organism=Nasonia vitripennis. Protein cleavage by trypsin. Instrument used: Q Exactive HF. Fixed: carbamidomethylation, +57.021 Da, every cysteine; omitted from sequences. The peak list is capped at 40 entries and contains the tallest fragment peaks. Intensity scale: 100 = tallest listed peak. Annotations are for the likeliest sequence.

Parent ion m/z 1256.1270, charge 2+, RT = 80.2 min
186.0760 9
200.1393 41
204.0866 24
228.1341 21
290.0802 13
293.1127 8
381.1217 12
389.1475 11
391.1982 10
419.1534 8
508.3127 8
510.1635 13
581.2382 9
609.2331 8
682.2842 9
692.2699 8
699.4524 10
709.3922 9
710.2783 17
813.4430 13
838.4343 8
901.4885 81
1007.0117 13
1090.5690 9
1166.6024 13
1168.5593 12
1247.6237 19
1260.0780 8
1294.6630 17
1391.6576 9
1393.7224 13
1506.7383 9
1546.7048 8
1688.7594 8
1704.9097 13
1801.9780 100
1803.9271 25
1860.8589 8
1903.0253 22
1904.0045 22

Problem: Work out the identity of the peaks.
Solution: 200.1393: int. VQ-CO | 228.1341: int. VQ | 290.0802: int. CE | 381.1217: b3 | 389.1475: int. CEV | 508.3127: y4 | 510.1635: b4 | 581.2382: a5 | 609.2331: b5 | 682.2842: a6 | 692.2699: b6-H2O | 709.3922: y7 | 710.2783: b6 | 838.4343: y8 | 901.4885: y17(2+) | 1166.6024: y11 | 1247.6237: parent-NH3(2+) | 1294.6630: y12 | 1393.7224: y13 | 1704.9097: y16 | 1801.9780: y17 | 1903.0253: y18

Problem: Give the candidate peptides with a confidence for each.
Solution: GYCEVTPPTLVQTQVEGGSTLFK, very strong, 99%

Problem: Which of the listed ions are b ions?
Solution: b3, b4, b5 and b6.

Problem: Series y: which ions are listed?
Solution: y4, y7, y8, y11, y12, y13, y16, y17 and y18.

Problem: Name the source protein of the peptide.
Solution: Asparagine--tRNA ligase, cytoplasmic (100117945, A0A7M7Q0Y8), residues 271 to 293.

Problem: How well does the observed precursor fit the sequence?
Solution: The calculated value is m/z 1256.1254, and the resulting error is +1.3 ppm.